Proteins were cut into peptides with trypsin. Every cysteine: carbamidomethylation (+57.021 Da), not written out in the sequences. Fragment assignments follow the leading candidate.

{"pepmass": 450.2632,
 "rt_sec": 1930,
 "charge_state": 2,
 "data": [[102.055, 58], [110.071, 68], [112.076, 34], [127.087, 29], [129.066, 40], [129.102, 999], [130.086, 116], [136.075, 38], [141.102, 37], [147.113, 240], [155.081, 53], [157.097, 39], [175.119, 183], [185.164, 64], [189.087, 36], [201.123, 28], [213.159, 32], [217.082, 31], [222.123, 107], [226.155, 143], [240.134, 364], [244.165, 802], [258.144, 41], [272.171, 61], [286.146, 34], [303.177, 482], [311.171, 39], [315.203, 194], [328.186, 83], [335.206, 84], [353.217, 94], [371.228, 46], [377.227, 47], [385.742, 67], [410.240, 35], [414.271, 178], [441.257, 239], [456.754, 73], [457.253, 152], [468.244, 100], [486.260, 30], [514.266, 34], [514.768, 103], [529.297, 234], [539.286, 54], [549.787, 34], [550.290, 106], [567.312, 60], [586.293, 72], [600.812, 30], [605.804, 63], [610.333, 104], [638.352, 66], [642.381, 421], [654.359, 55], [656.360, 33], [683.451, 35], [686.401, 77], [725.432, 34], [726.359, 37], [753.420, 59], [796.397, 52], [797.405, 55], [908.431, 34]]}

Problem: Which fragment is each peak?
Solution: y1-H2O (129.102), y2 (244.165), y6 (642.381), b2-H2O (240.134), y1 (147.113), parent-H2O 2+ (441.257), y5 (529.297), y3 (315.203), y4 (414.271), y2-H2O (226.155), y1-NH3 (130.086), b4-H2O (468.244), b3-H2O (353.217), int LDV (328.186), y7 2+ (385.742), b6-H2O (638.352), b5-H2O (567.312), b7 (753.420), a1 (102.055), y7-NH3 2+ (377.227), b3 (371.228), b2 (258.144), b6 (656.360), b4 (486.260)

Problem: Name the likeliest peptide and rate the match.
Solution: EKLDVAPK (99%)

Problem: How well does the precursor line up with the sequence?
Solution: The calculated value is m/z 450.2635, and the resulting error is -0.6 ppm.

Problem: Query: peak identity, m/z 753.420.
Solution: m/z 753.420 = b7; the first 7 residues (EKLDVAP), charge 1+.